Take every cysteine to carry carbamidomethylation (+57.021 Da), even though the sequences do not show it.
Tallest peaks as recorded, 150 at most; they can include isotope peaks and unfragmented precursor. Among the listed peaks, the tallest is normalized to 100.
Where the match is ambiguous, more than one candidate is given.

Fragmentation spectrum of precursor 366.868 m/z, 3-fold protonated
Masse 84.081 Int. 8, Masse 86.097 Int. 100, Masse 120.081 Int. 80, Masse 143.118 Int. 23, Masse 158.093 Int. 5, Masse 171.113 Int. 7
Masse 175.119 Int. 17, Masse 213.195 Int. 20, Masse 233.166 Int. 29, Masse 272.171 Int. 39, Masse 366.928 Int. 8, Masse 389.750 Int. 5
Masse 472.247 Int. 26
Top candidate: IGVNAGSLDPR
Est. probability: 90%
Formula: C46H79N15O16; Intensity explained: 52%; Cleavages seen: 3 of 10; Precursor neutral mass: 1097.582 Da
Peaks accounted for:
* 175.119 = y1
* 272.171 = y2
* 171.113 = b2
* 158.093 = y1-NH3
* 143.118 = a2
* 86.097 = L/I immonium

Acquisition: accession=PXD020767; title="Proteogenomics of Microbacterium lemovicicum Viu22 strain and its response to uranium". Sampled organism(s): Microbacterium sp. LEw-1055. Recorded for this sample: strain: Viu22. The protease here was trypsin. Mass spectrometer used: Q Exactive HF.